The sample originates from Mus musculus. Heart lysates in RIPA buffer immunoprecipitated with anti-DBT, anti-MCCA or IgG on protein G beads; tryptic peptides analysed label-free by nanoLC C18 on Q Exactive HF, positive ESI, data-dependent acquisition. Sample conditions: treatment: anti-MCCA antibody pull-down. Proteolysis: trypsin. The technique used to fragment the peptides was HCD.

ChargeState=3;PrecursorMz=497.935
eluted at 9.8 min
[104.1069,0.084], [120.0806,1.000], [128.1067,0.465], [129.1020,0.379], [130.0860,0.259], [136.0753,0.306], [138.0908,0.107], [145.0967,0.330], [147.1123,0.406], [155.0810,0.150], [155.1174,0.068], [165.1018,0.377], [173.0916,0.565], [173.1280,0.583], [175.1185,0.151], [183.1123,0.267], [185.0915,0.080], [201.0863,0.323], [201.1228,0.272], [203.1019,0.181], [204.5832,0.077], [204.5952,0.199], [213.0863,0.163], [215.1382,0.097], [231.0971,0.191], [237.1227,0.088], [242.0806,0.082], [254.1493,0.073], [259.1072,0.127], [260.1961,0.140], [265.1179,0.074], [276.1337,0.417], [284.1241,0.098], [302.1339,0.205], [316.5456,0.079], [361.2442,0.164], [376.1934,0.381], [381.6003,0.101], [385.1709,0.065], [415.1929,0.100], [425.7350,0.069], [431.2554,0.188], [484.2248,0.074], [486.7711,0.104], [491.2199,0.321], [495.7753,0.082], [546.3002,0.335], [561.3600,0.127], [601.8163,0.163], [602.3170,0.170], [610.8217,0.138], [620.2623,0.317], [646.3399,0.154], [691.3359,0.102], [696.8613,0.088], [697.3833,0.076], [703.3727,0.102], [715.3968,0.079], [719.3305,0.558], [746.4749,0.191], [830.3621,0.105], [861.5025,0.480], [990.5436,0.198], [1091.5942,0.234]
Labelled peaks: 147.1123: y1; 260.1961: y2; 361.2442: y3; 561.3600: y5; 746.4749: y7; 861.5025: y8; 431.2554: y8 2+; 990.5436: y9; 495.7753: y9 2+; 1091.5942: y10; 546.3002: y10 2+; 610.8217: y11 2+; 646.3399: y12 2+; 696.8613: y13 2+; 201.1228: b2; 129.1020: y1-H2O; 130.0860: y1-NH3; 486.7711: y9-H2O 2+; 601.8163: y11-H2O 2+; 183.1123: b2-H2O; 254.1493: b3-H2O; 173.1280: a2; 284.1241: internal TAE-H2O; 302.1339: internal TAE; 602.3170: y11-H2O 2+ isotope
First choice: VTAETEN(+0.98)GKTVTIK
Certainty: 99%
Share of listed intensity explained: 40%
Backbone bonds with an ion: 11 of 13
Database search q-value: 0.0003
Protein's organism: Mus musculus
Observed mass: 1490.783 Da
Residues whose order the peaks leave open: G8-K9, T10-V11